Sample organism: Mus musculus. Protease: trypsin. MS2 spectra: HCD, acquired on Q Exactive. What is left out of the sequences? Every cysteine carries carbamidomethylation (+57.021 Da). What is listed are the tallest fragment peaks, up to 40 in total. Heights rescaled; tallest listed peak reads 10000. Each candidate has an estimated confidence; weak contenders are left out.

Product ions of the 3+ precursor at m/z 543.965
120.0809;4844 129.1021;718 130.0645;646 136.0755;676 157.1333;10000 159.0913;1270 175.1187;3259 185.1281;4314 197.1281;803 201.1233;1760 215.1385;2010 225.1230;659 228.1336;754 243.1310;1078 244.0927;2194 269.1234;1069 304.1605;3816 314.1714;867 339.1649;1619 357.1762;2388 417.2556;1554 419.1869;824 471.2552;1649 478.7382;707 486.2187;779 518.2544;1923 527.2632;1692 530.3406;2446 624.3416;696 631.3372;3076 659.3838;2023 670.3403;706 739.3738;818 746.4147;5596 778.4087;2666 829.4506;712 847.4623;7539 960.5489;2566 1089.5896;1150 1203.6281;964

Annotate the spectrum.
* 175.12 = y(1)+
* 417.26 = y(2)+
* 530.34 = y(3)+
* 659.38 = y(4)+
* 746.41 = y(5)+
* 847.46 = y(6)+
* 960.55 = y(7)+
* 1089.59 = y(8)+
* 1203.63 = y(9)+
* 185.13 = b(2)+
* 314.17 = b(3)+
* 670.34 = b(6)+
* 829.45 = y(6)-H2O+
* 157.13 = a(2)+
* 197.13 = LT-H2O internal
* 215.14 = LT internal
* 228.13 = LN internal
* 244.09 = NE internal
* 339.16 = ELN-H2O internal
* 357.18 = ELN internal
* 486.22 = ELNE internal

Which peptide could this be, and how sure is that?
ALELNELTSELK[GG]R (confidence 99%)

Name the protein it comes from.
Oxysterol-binding protein (Osbpl7, A2A716), residues 735 to 747.

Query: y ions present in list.
y1, y2, y3, y4, y5, y6, y7, y8 and y9.